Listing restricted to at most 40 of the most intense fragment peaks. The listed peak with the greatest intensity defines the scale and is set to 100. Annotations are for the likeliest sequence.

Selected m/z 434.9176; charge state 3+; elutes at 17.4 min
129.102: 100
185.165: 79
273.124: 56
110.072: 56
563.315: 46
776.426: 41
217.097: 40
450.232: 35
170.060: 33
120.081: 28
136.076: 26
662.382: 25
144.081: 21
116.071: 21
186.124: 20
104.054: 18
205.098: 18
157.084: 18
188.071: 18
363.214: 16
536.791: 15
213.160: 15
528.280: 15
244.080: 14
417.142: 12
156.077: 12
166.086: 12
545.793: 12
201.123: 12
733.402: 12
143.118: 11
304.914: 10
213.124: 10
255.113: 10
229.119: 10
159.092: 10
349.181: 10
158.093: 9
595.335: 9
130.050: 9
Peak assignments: 349.181 y3, 450.232 y4, 563.315 y5, 662.382 y6, 776.426 y7, 545.793 y10 2+, 595.335 y11 2+, 213.160 b2, 536.791 y10-H2O 2+, 185.165 a2
Call: LVEGKNVITRSS - 99%
Molecular formula: C55H99N17O19
Mass error: +0.5 ppm
Intensity explained: 30%
Cleavages seen: 7 of 11
Source protein: Uncharacterized protein (HERILL_LOCUS7955, A0A7R8UQI8)
Residues: 565-576
Organism: Hermetia illucens

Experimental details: The origin of the sample is Hermetia illucens. The study looks for antimicrobial peptides that black soldier fly larvae make when challenged with the sulfate-reducing bacterium Desulfovibrio vulgaris. Fifth-instar larvae injected with D. vulgaris were compared with untreated control larvae by peptidomics, and upregulated peptides were screened as antimicrobial candidates. Experimental condition: material: whole larvae; time: fifth-instar larvae, 24 h after challenge; treatment: untreated control; extract: 8 M urea lysate, ultrafiltration filtrate (peptides). Protease digestion: not performed. Run on Q Exactive HF-X, fragmented with HCD.